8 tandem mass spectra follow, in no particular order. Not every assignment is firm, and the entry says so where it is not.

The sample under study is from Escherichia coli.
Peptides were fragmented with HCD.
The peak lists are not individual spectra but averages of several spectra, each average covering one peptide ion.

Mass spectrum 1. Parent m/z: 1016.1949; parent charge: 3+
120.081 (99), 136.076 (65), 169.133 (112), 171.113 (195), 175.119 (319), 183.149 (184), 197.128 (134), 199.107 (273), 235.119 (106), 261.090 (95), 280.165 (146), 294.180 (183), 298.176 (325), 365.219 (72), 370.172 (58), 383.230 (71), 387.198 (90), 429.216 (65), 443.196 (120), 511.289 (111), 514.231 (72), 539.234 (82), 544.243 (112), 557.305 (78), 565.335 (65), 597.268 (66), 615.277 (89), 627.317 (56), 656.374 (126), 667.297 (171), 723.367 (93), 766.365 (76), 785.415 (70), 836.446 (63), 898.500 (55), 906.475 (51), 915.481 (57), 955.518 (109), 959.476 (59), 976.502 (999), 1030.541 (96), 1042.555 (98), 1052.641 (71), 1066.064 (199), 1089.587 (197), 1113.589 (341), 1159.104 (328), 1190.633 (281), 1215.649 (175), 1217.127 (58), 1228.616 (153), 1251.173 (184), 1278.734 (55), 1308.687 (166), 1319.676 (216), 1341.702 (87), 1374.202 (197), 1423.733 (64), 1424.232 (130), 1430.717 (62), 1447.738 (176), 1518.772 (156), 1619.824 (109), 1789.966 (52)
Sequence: TALN[+0.9840]EMLSRVTPLTAQETLPLVQC[+57.0215]FGR
Estimated confidence: probable
Protein match: Molybdopterin molybdenumtransferase (moeA, P12281)
Residues: 12-38
Interpreted peaks:
120.081 99 immonium F
136.076 65 ?
169.133 112 ?
171.113 195 ?
175.119 319 y1
183.149 184 ?
197.128 134 ?
199.107 273 ?
235.119 106 ?
261.090 95 ?
280.165 146 internal VTP-H2O
294.180 183 ?
298.176 325 internal VTP
365.219 72 ?
370.172 58 ?
383.230 71 internal PLTA
387.198 90 ?
429.216 65 ?
443.196 120 ?
511.289 111 internal PLTAQ
514.231 72 ?
539.234 82 y4
544.243 112 ?
557.305 78 ?
565.335 65 ?
597.268 66 ?
615.277 89 ?
627.317 56 ?
656.374 126 ?
667.297 171 y5
723.367 93 ?
766.365 76 y6
785.415 70 ?
836.446 63 ?
898.500 55 ?
906.475 51 y16-H2O^2
915.481 57 y16^2
955.518 109 ?
959.476 59 y8-NH3
976.502 999 y8
1030.541 96 ?
1042.555 98 ?
1052.641 71 ?
1066.064 199 ?
1089.587 197 y9
1113.589 341 ?
1159.104 328 ?
1190.633 281 y10
1215.649 175 ?
1217.127 58 ?
1228.616 153 ?
1251.173 184 ?
1278.734 55 ?
1308.687 166 ?
1319.676 216 y11
1341.702 87 ?
1374.202 197 ?
1423.733 64 ?
1424.232 130 ?
1430.717 62 y12-NH3
1447.738 176 y12
1518.772 156 y13
1619.824 109 y14
1789.966 52 ?

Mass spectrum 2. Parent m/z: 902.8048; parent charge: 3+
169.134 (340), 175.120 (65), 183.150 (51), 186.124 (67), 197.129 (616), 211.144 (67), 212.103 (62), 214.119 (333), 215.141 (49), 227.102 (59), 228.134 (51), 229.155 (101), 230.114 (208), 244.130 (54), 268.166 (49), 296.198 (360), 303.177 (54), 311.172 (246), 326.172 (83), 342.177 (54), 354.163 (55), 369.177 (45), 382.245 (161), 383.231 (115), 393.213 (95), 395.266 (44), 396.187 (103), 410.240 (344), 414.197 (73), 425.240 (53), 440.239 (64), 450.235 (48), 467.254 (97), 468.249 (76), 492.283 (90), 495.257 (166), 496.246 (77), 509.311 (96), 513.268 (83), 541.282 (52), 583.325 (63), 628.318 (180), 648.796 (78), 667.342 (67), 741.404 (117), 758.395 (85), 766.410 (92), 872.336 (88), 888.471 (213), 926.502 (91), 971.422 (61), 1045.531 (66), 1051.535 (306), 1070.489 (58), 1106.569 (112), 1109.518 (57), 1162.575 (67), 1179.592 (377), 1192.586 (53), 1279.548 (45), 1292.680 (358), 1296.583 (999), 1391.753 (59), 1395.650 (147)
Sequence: TPITANFREGLN[+0.9840]VLQYFISTHGAR
Estimated confidence: possible
Lower-ranked matches: TPITAN[+0.9840]FREGLNVLQYFISTHGAR - possible
Protein match: DNA-directed RNA polymerase subunit beta' (rpoC, P0A8T7)
Residues: 757-780
Interpreted peaks for the first candidate:
169.134 340 ?
175.120 65 y1
183.150 51 ?
186.124 67 ?
197.129 616 ?
211.144 67 ?
212.103 62 ?
214.119 333 ?
215.141 49 ?
227.102 59 ?
228.134 51 ?
229.155 101 ?
230.114 208 ?
244.130 54 ?
268.166 49 ?
296.198 360 ?
303.177 54 y3
311.172 246 ?
326.172 83 ?
342.177 54 ?
354.163 55 ?
369.177 45 ?
382.245 161 ?
383.231 115 internal PITA
393.213 95 ?
395.266 44 ?
396.187 103 ?
410.240 344 ?
414.197 73 ?
425.240 53 ?
440.239 64 y4
450.235 48 ?
467.254 97 ?
468.249 76 ?
492.283 90 ?
495.257 166 ?
496.246 77 ?
509.311 96 ?
513.268 83 ?
541.282 52 y5
583.325 63 ?
628.318 180 y6
648.796 78 ?
667.342 67 ?
741.404 117 y7
758.395 85 ?
766.410 92 ?
872.336 88 ?
888.471 213 y8
926.502 91 ?
971.422 61 ?
1045.531 66 ?
1051.535 306 y9
1070.489 58 ?
1106.569 112 ?
1109.518 57 ?
1162.575 67 y10-NH3
1179.592 377 y10
1192.586 53 ?
1279.548 45 ?
1292.680 358 y11
1296.583 999 ?
1391.753 59 y12
1395.650 147 ?

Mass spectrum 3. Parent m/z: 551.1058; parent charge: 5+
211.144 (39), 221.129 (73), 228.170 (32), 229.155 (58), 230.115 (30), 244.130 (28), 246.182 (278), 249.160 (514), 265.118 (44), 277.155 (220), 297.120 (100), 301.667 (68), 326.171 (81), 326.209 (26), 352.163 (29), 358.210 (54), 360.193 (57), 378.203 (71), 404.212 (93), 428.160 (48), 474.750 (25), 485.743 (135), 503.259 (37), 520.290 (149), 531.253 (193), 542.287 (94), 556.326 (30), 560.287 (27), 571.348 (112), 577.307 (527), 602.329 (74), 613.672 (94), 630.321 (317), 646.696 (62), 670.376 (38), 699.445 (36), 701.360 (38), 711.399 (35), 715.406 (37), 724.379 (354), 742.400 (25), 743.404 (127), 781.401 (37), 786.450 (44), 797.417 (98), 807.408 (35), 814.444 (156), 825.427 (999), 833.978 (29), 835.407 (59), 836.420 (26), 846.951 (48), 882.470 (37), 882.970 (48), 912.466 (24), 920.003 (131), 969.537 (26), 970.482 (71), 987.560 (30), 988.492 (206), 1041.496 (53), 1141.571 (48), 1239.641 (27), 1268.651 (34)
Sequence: STRGEVLAVGN[+0.9840]GRILENGEVKPLDVK
Estimated confidence: likely
Lower-ranked matches: STRGEVLAVGNGRILEN[+0.9840]GEVKPLDVK - unlikely
Protein match: Co-chaperonin GroES (groES, P0A6F9)
Residues: 35-60
Interpreted peaks for the first candidate:
211.144 39 ?
221.129 73 ?
228.170 32 y2-H2O
229.155 58 y2-NH3
230.115 30 ?
244.130 28 ?
246.182 278 y2
249.160 514 ?
265.118 44 ?
277.155 220 ?
297.120 100 ?
301.667 68 ?
326.171 81 internal PLD
326.209 26 ?
352.163 29 ?
358.210 54 ?
360.193 57 ?
378.203 71 ?
404.212 93 ?
428.160 48 ?
474.750 25 ?
485.743 135 ?
503.259 37 a5
520.290 149 ?
531.253 193 b5
542.287 94 ?
556.326 30 y15^3
560.287 27 ?
571.348 112 y5
577.307 527 ?
602.329 74 a6
613.672 94 y17^3
630.321 317 b6
646.696 62 y18^3
670.376 38 y19^3
699.445 36 y6
701.360 38 ?
711.399 35 ?
715.406 37 a7
724.379 354 ?
742.400 25 ?
743.404 127 b7
781.401 37 ?
786.450 44 a8
797.417 98 b8-NH3
807.408 35 ?
814.444 156 b8
825.427 999 ?
833.978 29 y15^2
835.407 59 ?
836.420 26 ?
846.951 48 ?
882.470 37 ?
882.970 48 y16-NH3^2
912.466 24 ?
920.003 131 y17^2
969.537 26 y18^2
970.482 71 ?
987.560 30 ?
988.492 206 ?
1041.496 53 ?
1141.571 48 ?
1239.641 27 ?
1268.651 34 ?

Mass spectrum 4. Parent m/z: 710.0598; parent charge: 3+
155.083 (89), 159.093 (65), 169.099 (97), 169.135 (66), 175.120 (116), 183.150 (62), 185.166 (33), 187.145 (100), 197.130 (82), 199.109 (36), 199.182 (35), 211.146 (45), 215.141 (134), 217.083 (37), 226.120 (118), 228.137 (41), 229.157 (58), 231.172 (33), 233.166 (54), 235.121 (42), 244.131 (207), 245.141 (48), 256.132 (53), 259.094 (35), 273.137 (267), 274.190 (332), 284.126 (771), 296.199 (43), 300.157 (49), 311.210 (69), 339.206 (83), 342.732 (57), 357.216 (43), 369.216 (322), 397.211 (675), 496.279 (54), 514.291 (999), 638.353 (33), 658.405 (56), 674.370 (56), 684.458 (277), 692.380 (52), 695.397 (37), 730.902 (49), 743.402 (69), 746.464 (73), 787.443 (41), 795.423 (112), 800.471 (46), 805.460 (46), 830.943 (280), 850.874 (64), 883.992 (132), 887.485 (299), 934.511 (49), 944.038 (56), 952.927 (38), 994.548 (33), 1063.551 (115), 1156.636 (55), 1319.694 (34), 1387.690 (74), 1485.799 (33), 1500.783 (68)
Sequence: TFLPAISEIDELDPKGVKR
Estimated confidence: probable
Interpreted peaks:
155.083 89 ?
159.093 65 ?
169.099 97 ?
169.135 66 ?
175.120 116 y1
183.150 62 ?
185.166 33 ?
187.145 100 ?
197.130 82 ?
199.109 36 ?
199.182 35 ?
211.146 45 ?
215.141 134 ?
217.083 37 ?
226.120 118 ?
228.137 41 ?
229.157 58 ?
231.172 33 ?
233.166 54 ?
235.121 42 ?
244.131 207 ?
245.141 48 ?
256.132 53 ?
259.094 35 ?
273.137 267 ?
274.190 332 ?
284.126 771 ?
296.199 43 ?
300.157 49 ?
311.210 69 ?
339.206 83 ?
342.732 57 y6^2
357.216 43 ?
369.216 322 ?
397.211 675 ?
496.279 54 ?
514.291 999 ?
638.353 33 ?
658.405 56 ?
674.370 56 ?
684.458 277 y6
692.380 52 ?
695.397 37 ?
730.902 49 ?
743.402 69 y13^2
746.464 73 ?
787.443 41 ?
795.423 112 ?
800.471 46 ?
805.460 46 ?
830.943 280 ?
850.874 64 ?
883.992 132 y16^2
887.485 299 ?
934.511 49 ?
944.038 56 ?
952.927 38 ?
994.548 33 ?
1063.551 115 ?
1156.636 55 y10
1319.694 34 ?
1387.690 74 ?
1485.799 33 y13
1500.783 68 ?

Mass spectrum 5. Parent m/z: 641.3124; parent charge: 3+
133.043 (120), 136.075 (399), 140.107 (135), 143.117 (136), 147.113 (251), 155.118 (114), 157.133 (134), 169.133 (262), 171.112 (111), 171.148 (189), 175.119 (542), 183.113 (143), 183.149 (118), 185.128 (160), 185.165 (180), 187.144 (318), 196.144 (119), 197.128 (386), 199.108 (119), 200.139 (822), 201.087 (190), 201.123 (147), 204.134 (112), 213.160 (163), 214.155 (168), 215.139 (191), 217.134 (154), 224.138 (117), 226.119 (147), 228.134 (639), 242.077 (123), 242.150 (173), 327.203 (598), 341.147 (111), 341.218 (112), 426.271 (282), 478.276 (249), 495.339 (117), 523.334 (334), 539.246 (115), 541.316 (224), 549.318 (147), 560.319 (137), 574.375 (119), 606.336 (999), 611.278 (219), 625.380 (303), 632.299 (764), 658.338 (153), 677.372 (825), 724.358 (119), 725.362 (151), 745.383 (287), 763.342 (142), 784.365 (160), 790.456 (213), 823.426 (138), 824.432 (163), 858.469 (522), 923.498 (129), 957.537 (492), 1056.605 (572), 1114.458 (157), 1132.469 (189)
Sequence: STFREYC[+57.0215]STLAGAGVFR
Estimated confidence: probable
Protein match: Uncharacterized protein YcgX (ycgX, P75988)
Residues: 86-102
Interpreted peaks:
133.043 120 immonium C(cam)
136.075 399 immonium Y
140.107 135 ?
143.117 136 ?
147.113 251 ?
155.118 114 ?
157.133 134 ?
169.133 262 ?
171.112 111 ?
171.148 189 ?
175.119 542 y1
183.113 143 ?
183.149 118 ?
185.128 160 ?
185.165 180 ?
187.144 318 ?
196.144 119 ?
197.128 386 ?
199.108 119 ?
200.139 822 ?
201.087 190 ?
201.123 147 ?
204.134 112 ?
213.160 163 ?
214.155 168 ?
215.139 191 ?
217.134 154 ?
224.138 117 ?
226.119 147 ?
228.134 639 internal AGV
242.077 123 ?
242.150 173 internal LAG
327.203 598 ?
341.147 111 ?
341.218 112 ?
426.271 282 ?
478.276 249 y4
495.339 117 ?
523.334 334 ?
539.246 115 ?
541.316 224 ?
549.318 147 y5
560.319 137 ?
574.375 119 ?
606.336 999 y6
611.278 219 ?
625.380 303 ?
632.299 764 ?
658.338 153 ?
677.372 825 y7
724.358 119 ?
725.362 151 ?
745.383 287 ?
763.342 142 ?
784.365 160 b6
790.456 213 y8
823.426 138 ?
824.432 163 ?
858.469 522 ?
923.498 129 ?
957.537 492 ?
1056.605 572 ?
1114.458 157 b9-H2O
1132.469 189 b9

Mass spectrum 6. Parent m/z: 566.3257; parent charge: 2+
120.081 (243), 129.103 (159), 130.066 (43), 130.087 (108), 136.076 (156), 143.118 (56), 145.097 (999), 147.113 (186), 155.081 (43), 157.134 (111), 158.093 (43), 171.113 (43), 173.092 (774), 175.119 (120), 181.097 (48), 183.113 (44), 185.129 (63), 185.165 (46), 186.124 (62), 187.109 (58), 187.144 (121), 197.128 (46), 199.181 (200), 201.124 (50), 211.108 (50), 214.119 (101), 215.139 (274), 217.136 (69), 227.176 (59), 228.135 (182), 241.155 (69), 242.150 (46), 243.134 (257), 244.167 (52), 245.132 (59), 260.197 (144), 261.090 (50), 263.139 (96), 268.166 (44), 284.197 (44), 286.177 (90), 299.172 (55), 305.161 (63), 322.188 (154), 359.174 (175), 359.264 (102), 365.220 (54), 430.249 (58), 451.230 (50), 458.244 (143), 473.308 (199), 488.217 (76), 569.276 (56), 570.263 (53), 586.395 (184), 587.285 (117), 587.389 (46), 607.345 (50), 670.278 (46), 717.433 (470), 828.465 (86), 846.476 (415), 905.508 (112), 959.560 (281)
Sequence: TALEMINVLK
Estimated confidence: confident
Protein match: 6,7-dimethyl-8-ribityllumazine synthase (ribE, P61714)
Residues: 143-152
Interpreted peaks:
120.081 243 ?
129.103 159 y1-H2O
130.066 43 ?
130.087 108 y1-NH3
136.076 156 ?
143.118 56 ?
145.097 999 a2
147.113 186 y1
155.081 43 b2-H2O
157.134 111 internal AL-CO
158.093 43 ?
171.113 43 ?
173.092 774 b2
175.119 120 ?
181.097 48 ?
183.113 44 ?
185.129 63 internal AL
185.165 46 ?
186.124 62 internal NV-CO
187.109 58 ?
187.144 121 ?
197.128 46 ?
199.181 200 ?
201.124 50 ?
211.108 50 ?
214.119 101 internal NV
215.139 274 internal LE-CO
217.136 69 internal MI-CO
227.176 59 ?
228.135 182 internal IN
241.155 69 ?
242.150 46 ?
243.134 257 internal LE
244.167 52 ?
245.132 59 internal MI
260.197 144 y2
261.090 50 internal EM
263.139 96 ?
268.166 44 b3-H2O
284.197 44 ?
286.177 90 b3
299.172 55 ?
305.161 63 ?
322.188 154 ?
359.174 175 internal MIN
359.264 102 y3
365.220 54 ?
430.249 58 ?
451.230 50 ?
458.244 143 internal MINV
473.308 199 y4
488.217 76 internal EMIN
569.276 56 ?
570.263 53 ?
586.395 184 y5
587.285 117 ?
587.389 46 y5 13C
607.345 50 ?
670.278 46 ?
717.433 470 y6
828.465 86 y7-H2O
846.476 415 y7
905.508 112 ?
959.560 281 y8

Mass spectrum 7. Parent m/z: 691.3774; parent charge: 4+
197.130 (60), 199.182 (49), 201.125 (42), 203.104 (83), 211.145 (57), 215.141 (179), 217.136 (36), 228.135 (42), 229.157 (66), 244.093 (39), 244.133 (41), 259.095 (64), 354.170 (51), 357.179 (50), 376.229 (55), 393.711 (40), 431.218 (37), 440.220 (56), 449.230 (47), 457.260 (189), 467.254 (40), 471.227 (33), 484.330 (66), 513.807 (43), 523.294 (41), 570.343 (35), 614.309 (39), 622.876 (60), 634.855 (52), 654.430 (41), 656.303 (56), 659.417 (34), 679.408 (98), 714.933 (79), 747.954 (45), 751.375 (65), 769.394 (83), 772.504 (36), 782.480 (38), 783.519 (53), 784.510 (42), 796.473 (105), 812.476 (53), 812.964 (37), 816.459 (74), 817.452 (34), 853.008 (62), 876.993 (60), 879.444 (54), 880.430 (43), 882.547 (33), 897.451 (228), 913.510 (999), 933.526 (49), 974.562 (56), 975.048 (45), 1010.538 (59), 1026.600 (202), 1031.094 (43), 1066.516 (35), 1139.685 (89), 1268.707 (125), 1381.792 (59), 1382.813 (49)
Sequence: TTNTHTLQIEEILELLPHRFPFL
Estimated confidence: confident
Protein match: 3-hydroxyacyl-[acyl-carrier-protein] dehydratase FabZ (fabZ, P0A6Q6)
Residues: 2-24
Interpreted peaks:
197.130 60 internal TL-H2O
199.182 49 ?
201.125 42 ?
203.104 83 b2
211.145 57 internal LP
215.141 179 internal TL
217.136 36 ?
228.135 42 ?
229.157 66 ?
244.093 39 ?
244.133 41 ?
259.095 64 internal EE
354.170 51 ?
357.179 50 ?
376.229 55 y3
393.711 40 ?
431.218 37 ?
440.220 56 b8-H2O^2
449.230 47 b8^2
457.260 189 y7^2
467.254 40 ?
471.227 33 ?
484.330 66 ?
513.807 43 y8^2
523.294 41 y4
570.343 35 y9^2
614.309 39 ?
622.876 60 ?
634.855 52 y10^2
654.430 41 ?
656.303 56 b6
659.417 34 ?
679.408 98 y5
714.933 79 ?
747.954 45 y12^2
751.375 65 b7-H2O
769.394 83 b7
772.504 36 ?
782.480 38 ?
783.519 53 ?
784.510 42 ?
796.473 105 ?
812.476 53 y13^2
812.964 37 ?
816.459 74 y6
817.452 34 y6 13C
853.008 62 ?
876.993 60 y14^2
879.444 54 b8-H2O
880.430 43 b8-NH3
882.547 33 ?
897.451 228 b8
913.510 999 y7
933.526 49 y15^2
974.562 56 ?
975.048 45 ?
1010.538 59 b9
1026.600 202 y8
1031.094 43 ?
1066.516 35 ?
1139.685 89 y9
1268.707 125 y10
1381.792 59 y11
1382.813 49 y11 13C

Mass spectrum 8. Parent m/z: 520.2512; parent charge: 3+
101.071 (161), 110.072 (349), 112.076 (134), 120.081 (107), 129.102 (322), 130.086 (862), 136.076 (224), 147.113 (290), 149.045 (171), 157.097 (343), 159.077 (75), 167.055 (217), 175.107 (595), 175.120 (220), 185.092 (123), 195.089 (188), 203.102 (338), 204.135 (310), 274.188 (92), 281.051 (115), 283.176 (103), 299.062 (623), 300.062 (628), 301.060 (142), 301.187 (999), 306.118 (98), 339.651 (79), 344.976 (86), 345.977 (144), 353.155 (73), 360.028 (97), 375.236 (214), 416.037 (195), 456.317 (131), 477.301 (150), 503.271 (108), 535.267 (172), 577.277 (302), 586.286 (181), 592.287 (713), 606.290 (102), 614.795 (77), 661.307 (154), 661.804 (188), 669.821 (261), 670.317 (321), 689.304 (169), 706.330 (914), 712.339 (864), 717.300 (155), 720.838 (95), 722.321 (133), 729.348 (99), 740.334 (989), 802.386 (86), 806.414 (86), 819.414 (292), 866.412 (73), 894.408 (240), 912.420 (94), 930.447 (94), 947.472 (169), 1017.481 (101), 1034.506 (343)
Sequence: TTQGHSQINGC[+57.0215]TVR
Estimated confidence: confident
Protein match: Tryptophanase (tnaA, P0A853)
Residues: 138-151
Interpreted peaks:
101.071 161 immonium Q
110.072 349 immonium H
112.076 134 ?
120.081 107 ?
129.102 322 ?
130.086 862 ?
136.076 224 ?
147.113 290 ?
149.045 171 ?
157.097 343 ?
159.077 75 ?
167.055 217 ?
175.107 595 a2
175.120 220 y1
185.092 123 b2-H2O
195.089 188 internal GH
203.102 338 b2
204.135 310 ?
274.188 92 y2
281.051 115 ?
283.176 103 ?
299.062 623 ?
300.062 628 ?
301.060 142 ?
301.187 999 ?
306.118 98 ?
339.651 79 ?
344.976 86 ?
345.977 144 ?
353.155 73 internal HSQ
360.028 97 ?
375.236 214 y3
416.037 195 ?
456.317 131 ?
477.301 150 ?
503.271 108 ?
535.267 172 y4
577.277 302 y10-H2O^2
586.286 181 y10^2
592.287 713 y5
606.290 102 ?
614.795 77 y11^2
661.307 154 ?
661.804 188 ?
669.821 261 y12-H2O^2
670.317 321 y12-NH3^2
689.304 169 y6-NH3
706.330 914 y6
712.339 864 a7
717.300 155 ?
720.838 95 y13-NH3^2
722.321 133 b7-H2O
729.348 99 y13^2
740.334 989 b7
802.386 86 y7-NH3
806.414 86 ?
819.414 292 y7
866.412 73 ?
894.408 240 ?
912.420 94 ?
930.447 94 y8-NH3
947.472 169 y8
1017.481 101 y9-NH3
1034.506 343 y9